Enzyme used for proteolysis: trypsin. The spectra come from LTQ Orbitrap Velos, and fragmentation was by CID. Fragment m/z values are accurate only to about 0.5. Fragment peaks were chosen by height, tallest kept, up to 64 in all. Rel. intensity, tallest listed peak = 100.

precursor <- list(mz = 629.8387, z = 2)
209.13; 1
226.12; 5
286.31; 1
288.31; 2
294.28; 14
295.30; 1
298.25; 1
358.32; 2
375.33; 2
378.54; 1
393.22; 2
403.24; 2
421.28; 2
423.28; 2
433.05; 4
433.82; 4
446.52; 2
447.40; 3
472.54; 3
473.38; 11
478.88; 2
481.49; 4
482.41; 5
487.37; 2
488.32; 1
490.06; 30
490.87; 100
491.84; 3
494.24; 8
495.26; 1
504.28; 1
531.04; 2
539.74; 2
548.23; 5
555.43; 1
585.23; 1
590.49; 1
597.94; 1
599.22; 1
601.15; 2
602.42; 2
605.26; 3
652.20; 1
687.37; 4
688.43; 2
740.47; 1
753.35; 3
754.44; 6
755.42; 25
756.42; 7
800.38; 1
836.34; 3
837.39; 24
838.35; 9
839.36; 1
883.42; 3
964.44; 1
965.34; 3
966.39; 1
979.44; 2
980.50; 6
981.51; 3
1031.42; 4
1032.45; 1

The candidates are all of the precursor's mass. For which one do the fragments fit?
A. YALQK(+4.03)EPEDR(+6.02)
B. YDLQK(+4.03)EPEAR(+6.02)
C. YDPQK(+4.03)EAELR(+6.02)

Pick C, YDPQK(+4.03)EAELR(+6.02). Matched fragment ions of the b and y series: 3 for A, 7 for B and 13 for C.

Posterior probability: 99%
Explained peaks: 294.28 -> y2, 494.24 -> y4, 755.42 -> y6, 883.42 -> y7, 980.50 -> y8, 490.87 -> y8^2, 548.23 -> y9^2, 836.34 -> b7, 965.34 -> b8, 605.26 -> y5-H2O, 495.26 -> y4 M+1, 756.42 -> y6 M+1, 966.39 -> b8 M+1, 981.51 -> y8 M+1